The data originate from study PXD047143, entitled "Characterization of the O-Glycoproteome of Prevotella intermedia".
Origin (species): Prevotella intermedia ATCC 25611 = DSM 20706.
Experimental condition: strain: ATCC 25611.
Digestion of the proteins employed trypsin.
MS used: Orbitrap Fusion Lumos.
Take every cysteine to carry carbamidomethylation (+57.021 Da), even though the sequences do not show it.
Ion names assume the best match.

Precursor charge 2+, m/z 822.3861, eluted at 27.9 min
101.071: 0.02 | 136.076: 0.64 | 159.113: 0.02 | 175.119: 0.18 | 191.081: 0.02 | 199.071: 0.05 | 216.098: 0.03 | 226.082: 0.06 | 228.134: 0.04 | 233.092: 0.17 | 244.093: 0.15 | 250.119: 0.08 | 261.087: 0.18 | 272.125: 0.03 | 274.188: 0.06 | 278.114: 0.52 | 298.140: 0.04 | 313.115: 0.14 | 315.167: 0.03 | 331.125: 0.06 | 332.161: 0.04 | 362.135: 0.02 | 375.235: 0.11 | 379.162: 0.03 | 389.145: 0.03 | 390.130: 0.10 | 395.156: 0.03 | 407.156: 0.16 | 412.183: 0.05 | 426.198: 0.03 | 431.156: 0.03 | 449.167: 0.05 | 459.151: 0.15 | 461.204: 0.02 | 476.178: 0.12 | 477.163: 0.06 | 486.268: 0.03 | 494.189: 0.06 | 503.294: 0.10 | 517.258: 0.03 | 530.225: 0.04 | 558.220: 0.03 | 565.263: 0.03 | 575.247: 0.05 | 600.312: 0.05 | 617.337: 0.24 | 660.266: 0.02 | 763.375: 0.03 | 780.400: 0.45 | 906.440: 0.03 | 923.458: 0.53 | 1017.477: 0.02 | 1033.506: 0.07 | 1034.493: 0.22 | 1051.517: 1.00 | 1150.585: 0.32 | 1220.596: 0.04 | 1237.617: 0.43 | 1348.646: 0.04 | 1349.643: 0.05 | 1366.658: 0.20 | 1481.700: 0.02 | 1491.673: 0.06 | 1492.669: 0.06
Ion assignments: 1051.517 y8 | 136.076 immonium Y | 923.458 y7 | 278.114 b2 | 780.400 y6 | 1237.617 y10 | 1150.585 y9 | 617.337 y5 | 1034.493 y8-NH3 | 1366.658 y11 | 175.119 y1 | 261.087 b2-NH3 | 407.156 b3 | 244.093 int(NE) | 313.115 int(NES-H2O) | 476.178 b4-H2O | 375.235 y3 | 390.130 b3-NH3 | 503.294 y4 | 250.119 a2 | 1033.506 y8-H2O | 331.125 int(NES) | 226.082 int(NE-H2O) | 274.188 y2 | 477.163 b4-NH3 | 494.189 b4 | 1349.643 y11-NH3 | 575.247 b5-H2O | 600.312 y5-NH3 | 1220.596 y10-NH3 | 228.134 int(VQ) | 1348.646 y11-H2O | 216.098 int(NE-CO) | 389.145 b3-H2O | 486.268 y4-NH3 | 763.375 y6-NH3 | 517.258 y8-H2O 2+ | 315.167 int(SVQ) | 272.125 int(QE[+14.0157]) | 379.162 a3 | 906.440 y7-NH3 | 101.071 immonium Q
Best hit: YNESVQE[+14.0157]YNQTVR
Reliability: 0.90
Mods: methylation on E7
Error: -0.6 ppm
Bond coverage: 11 of 12
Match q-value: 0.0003
Precursor neutral mass: 1642.758 Da
Order not shown by the fragments: Y1-N2